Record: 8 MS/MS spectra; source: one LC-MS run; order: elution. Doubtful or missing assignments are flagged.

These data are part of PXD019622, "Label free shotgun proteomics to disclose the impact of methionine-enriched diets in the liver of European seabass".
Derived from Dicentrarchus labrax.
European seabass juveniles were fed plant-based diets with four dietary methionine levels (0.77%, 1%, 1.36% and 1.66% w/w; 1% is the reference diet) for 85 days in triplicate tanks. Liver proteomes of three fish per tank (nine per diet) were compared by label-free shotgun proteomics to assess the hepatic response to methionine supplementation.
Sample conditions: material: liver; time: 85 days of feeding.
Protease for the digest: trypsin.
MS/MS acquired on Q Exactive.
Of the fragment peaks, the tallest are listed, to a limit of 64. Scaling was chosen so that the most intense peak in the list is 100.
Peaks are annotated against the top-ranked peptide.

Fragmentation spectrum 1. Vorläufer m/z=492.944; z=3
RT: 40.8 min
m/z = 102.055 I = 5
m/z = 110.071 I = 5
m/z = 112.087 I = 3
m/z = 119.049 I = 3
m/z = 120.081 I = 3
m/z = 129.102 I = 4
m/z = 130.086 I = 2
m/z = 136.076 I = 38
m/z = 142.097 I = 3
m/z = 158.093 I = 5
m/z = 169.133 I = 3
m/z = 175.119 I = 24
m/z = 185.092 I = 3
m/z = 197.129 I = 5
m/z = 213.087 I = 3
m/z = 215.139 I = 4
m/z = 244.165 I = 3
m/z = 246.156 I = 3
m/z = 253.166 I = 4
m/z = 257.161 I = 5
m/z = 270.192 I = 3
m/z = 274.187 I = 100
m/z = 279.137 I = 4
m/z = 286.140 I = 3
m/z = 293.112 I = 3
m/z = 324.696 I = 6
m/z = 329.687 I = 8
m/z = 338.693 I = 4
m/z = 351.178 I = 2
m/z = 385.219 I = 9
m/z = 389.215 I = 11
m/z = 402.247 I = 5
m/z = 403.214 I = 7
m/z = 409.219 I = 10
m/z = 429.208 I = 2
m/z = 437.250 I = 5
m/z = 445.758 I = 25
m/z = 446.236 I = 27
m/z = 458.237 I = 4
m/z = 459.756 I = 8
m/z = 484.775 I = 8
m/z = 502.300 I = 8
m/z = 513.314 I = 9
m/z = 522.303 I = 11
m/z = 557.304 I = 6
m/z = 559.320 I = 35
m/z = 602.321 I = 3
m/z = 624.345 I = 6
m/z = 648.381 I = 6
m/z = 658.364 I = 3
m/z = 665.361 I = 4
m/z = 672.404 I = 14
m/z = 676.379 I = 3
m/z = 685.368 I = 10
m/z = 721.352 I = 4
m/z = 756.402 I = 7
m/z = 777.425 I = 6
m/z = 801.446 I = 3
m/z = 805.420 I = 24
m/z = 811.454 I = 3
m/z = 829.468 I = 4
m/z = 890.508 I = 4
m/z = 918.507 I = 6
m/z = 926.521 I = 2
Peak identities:
y1: 175.119
y2: 274.187
y3: 389.215
y4: 446.236
y5: 559.320
y6: 672.404
y7: 801.446
b2: 270.192
b3: 385.219
b4: 513.314
b4^2: 257.161
b5: 676.379
b5^2: 338.693
b6: 805.420
b6^2: 403.214
b7: 918.507
b7^2: 459.756
b10^2: 602.321
y1-NH3: 158.093
y4-NH3: 429.208
b2-NH3: 253.166
b5-H2O: 658.364
b5-H2O^2: 329.687
a5: 648.381
a6: 777.425
a7: 890.508
int IGD: 286.140
int YE: 293.112
imm E: 102.055
imm R-NH3: 112.087
imm Y: 136.076
Sequences that fit:
1. LRDKYEIIGDVR | 99%

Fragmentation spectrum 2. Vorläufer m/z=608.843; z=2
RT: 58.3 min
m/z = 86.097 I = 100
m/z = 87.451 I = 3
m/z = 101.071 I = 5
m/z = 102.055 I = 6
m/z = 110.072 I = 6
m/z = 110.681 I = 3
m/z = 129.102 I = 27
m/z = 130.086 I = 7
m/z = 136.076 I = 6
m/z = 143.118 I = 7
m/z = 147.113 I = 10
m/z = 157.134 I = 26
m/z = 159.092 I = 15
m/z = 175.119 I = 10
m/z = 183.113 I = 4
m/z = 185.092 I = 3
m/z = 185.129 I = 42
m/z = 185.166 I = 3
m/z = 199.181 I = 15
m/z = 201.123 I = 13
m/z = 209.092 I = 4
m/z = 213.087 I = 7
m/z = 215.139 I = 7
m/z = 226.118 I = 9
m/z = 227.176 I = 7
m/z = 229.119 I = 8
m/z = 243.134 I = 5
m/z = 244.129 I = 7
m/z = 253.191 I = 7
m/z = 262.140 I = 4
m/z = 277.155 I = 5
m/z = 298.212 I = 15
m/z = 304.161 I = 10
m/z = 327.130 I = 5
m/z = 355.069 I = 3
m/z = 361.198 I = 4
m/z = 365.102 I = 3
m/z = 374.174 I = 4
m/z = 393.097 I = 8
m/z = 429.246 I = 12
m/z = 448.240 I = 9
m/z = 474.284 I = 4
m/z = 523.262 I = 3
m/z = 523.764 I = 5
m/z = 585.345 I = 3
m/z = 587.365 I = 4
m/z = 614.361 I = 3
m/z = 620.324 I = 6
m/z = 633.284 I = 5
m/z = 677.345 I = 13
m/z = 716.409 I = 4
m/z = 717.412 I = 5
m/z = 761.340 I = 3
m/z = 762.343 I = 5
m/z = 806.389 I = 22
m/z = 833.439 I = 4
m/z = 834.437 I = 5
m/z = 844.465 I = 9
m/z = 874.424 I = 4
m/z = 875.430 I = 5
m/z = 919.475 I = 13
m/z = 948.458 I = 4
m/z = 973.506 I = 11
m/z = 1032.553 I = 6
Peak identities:
y1: 147.113
y4: 448.240
y6: 677.345
y7: 806.389
y8: 919.475
y9: 1032.553
b2: 185.129
b3: 298.212
y1-H2O: 129.102
y1-NH3: 130.086
y2-NH3: 201.123
a2: 157.134
int LL-CO: 199.181
int LE-CO: 215.139
int LL: 227.176
int LE: 243.134
imm L/I: 86.097
imm Q: 101.071
imm E: 102.055
Sequences that fit:
1. LALLETQTEAK | 99%

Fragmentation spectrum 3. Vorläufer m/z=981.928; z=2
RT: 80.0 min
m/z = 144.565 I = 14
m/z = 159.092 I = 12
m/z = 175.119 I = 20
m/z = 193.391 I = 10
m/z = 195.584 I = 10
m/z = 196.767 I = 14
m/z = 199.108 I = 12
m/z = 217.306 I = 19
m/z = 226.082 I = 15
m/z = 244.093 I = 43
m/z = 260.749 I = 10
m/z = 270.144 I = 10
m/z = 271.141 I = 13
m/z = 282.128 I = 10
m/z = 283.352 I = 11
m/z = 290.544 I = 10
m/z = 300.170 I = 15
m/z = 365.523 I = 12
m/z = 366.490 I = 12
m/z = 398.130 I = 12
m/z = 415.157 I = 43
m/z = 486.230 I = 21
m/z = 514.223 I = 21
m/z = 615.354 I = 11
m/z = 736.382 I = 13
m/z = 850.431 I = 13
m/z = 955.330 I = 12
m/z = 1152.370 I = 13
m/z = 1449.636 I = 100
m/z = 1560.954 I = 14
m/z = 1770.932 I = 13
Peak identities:
y6: 736.382
y7: 850.431
y12: 1449.636
b2: 244.093
b4: 415.157
b5: 514.223
b2-H2O: 226.082
b4-NH3: 398.130
a5: 486.230
int NGV: 271.141
Sequences that fit:
1. NENGVPEDEENFEEAIK | 90%

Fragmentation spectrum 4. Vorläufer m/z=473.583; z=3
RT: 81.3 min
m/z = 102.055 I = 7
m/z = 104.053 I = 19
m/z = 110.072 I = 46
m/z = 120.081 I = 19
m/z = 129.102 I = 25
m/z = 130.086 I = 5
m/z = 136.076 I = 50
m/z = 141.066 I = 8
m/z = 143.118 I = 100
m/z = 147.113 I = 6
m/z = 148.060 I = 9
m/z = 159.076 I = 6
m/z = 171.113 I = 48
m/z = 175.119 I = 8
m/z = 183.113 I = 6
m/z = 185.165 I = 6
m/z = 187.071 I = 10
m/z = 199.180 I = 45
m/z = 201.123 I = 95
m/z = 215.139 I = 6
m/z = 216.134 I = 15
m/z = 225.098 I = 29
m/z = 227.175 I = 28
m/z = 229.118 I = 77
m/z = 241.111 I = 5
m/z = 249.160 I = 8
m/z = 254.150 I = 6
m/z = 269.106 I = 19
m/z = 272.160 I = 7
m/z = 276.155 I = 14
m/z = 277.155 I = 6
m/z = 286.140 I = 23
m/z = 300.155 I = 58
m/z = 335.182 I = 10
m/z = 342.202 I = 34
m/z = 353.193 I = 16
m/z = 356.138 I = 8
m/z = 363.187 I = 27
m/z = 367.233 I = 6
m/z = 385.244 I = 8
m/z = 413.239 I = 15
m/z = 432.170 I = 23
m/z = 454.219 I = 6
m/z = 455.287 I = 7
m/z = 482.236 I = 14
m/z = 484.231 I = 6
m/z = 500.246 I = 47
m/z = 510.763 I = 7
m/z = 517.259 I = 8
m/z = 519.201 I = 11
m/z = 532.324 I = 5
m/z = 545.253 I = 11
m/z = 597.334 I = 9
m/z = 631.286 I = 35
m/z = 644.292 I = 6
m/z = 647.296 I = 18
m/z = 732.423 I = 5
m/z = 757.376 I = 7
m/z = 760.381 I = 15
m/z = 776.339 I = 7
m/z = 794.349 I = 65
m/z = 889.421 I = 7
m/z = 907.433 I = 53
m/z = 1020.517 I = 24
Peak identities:
y1: 148.060
y2: 276.155
y3: 363.187
y4: 500.246
y5: 631.286
y6: 794.349
y7: 907.433
y7^2: 454.219
y8: 1020.517
y8^2: 510.763
b2: 171.113
b3: 286.140
y4-H2O: 482.236
y6-H2O: 776.339
y7-H2O: 889.421
a2: 143.118
int AD-CO: 159.076
int AD: 187.071
int LL-CO: 199.180
int DL-CO: 201.123
int SK: 216.134
int HS: 225.098
int LL: 227.175
int DL: 229.118
int MH-CO: 241.111
int LY-CO: 249.160
int MH: 269.106
int LY: 277.155
int ADL: 300.155
int HSK-H2O: 335.182
int DLL: 342.202
int HSK: 353.193
int MHS: 356.138
int ADLL: 413.239
int YMH: 432.170
int DLLL: 455.287
int MHSK: 484.231
int YMHS: 519.201
int LYMH: 545.253
imm E: 102.055
imm M: 104.053
imm H: 110.072
imm Y: 136.076
Sequences that fit:
1. VADLLLYMHSKE | 99%

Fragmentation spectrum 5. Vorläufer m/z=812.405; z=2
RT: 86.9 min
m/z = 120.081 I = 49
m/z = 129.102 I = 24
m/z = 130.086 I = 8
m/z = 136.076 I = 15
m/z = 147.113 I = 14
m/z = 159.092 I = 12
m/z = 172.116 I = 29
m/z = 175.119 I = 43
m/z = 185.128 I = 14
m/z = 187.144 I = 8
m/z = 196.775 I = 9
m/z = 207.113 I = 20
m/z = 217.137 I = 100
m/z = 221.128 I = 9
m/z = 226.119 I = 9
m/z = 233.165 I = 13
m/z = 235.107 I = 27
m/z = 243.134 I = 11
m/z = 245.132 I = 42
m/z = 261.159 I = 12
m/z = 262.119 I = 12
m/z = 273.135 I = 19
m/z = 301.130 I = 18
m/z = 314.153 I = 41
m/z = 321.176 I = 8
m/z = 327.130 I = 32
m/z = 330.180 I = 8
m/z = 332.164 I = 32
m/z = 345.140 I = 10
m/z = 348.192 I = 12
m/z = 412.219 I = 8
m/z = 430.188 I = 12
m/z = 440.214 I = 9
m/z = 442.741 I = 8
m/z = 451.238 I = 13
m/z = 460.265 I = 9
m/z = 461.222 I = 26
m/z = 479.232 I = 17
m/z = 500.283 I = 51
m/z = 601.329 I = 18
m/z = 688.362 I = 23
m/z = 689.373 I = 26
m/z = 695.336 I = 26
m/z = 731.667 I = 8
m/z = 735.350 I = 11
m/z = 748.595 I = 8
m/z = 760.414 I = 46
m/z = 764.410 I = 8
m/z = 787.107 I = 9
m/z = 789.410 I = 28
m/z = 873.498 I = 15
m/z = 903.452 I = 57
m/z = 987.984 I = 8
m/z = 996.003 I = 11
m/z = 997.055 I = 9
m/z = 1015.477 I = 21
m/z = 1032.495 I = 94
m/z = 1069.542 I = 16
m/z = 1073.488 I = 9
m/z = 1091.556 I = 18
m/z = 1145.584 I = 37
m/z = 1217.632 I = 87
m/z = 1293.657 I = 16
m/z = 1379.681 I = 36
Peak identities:
y1: 175.119
y4: 500.283
y5: 601.329
y6: 688.362
y7: 789.410
y8: 903.452
y9: 1032.495
y10: 1145.584
y12: 1379.681
b2: 245.132
b3: 332.164
b4: 479.232
y9-NH3: 1015.477
b3-H2O: 314.153
b4-H2O: 461.222
a2: 217.137
a4: 451.238
int SF-CO: 207.113
int FI-CO: 233.165
int SF: 235.107
int IE: 243.134
int FI: 261.159
int ENT-H2O: 327.130
int ISF-H2O: 330.180
int ENT: 345.140
int ISF: 348.192
imm F: 120.081
Sequences that fit:
1. MISFIENTSTPVER | 99%

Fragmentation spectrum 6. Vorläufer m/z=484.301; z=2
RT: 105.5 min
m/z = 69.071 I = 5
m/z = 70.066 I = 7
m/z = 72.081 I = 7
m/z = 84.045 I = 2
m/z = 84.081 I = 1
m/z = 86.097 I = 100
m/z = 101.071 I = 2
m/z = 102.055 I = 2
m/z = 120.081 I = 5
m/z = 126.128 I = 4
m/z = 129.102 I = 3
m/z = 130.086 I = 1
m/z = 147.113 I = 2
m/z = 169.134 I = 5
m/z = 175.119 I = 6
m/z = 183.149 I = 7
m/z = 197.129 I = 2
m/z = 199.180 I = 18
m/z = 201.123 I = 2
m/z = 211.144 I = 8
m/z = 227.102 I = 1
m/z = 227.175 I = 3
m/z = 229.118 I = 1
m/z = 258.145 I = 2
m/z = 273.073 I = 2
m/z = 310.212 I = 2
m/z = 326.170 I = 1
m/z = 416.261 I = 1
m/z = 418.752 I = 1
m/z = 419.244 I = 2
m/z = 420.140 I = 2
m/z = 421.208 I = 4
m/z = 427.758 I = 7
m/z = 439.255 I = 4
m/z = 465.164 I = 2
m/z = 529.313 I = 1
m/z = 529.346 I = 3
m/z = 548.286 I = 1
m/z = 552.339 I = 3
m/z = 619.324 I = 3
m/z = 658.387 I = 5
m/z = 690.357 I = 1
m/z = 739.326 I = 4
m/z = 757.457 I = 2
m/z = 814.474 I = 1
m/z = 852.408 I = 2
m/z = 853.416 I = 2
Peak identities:
y1: 175.119
y3: 416.261
y5: 658.387
b3: 310.212
b5: 552.339
int IP-CO: 183.149
int IP: 211.144
imm P: 70.066
imm V: 72.081
imm E-H2O: 84.045
imm L/I: 86.097
imm Q: 101.071
imm E: 102.055
Sequences that fit:
1. VIPLELQR | 60%

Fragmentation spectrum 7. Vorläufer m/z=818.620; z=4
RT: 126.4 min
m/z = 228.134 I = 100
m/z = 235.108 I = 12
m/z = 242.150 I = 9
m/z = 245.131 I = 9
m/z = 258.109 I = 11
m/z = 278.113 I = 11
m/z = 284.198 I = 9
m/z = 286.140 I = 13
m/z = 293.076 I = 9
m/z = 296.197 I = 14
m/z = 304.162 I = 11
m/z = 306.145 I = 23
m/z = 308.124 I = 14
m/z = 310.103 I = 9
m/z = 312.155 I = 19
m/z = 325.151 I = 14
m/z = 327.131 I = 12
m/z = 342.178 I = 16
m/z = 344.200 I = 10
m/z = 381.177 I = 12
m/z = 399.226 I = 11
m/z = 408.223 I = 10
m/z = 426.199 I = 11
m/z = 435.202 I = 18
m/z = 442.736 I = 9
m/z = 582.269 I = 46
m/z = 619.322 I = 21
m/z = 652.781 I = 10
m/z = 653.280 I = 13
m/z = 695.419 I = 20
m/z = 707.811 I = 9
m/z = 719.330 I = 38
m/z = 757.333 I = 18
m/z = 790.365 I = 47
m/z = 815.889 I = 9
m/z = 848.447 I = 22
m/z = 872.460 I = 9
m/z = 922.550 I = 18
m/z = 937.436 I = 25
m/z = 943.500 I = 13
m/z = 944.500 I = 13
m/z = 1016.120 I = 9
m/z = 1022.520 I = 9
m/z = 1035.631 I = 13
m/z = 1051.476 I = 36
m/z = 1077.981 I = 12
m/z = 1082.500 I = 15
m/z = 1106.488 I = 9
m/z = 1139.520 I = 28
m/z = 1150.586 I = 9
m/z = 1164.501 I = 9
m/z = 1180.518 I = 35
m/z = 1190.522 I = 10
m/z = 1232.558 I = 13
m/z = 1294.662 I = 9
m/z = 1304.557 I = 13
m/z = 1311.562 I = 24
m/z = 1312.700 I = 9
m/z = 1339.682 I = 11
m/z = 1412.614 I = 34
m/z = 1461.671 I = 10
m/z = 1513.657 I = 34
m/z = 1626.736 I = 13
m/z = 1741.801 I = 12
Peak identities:
y2: 304.162
y3: 435.202
y4: 582.269
y5: 719.330
y6: 790.365
y7: 937.436
y8: 1051.476
y9: 1180.518
y10: 1311.562
y11: 1412.614
y12: 1513.657
y12^2: 757.333
y13: 1626.736
y17^2: 1077.981
b2: 228.134
b3: 342.178
b3-NH3: 325.151
b21-H2O^2: 1232.558
int SF: 235.108
int NY: 278.113
int PDV: 312.155
int NPD: 327.131
int NPDV: 426.199
Sequences that fit:
1. NINPDVSFETHNYNITTMENFAHFMER | 99%

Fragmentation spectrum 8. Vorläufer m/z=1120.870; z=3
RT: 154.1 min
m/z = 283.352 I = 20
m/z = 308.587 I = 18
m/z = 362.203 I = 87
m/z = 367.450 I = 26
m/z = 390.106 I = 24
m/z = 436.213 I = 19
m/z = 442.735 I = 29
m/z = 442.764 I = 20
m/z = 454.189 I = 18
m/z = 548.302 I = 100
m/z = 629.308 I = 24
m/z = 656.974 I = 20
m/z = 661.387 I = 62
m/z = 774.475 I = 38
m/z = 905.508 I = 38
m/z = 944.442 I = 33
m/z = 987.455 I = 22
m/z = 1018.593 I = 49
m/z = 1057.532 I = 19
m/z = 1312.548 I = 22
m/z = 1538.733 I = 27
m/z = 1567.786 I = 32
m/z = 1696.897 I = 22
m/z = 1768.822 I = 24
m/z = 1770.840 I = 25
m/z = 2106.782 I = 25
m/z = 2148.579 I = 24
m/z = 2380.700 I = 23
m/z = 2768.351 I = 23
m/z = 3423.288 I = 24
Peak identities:
y3: 362.203
y5: 548.302
y6: 661.387
y7: 774.475
y8: 905.508
y9: 1018.593
y13: 1538.733
y15: 1768.822
b6: 629.308
b9: 944.442
b10: 1057.532
int C[Carbamidomethyl]DN: 390.106
Sequences that fit:
1. IAC[Carbamidomethyl]ANVLSDLYAMGITEC[Carbamidomethyl]DNMLMLLSVSQK | 90%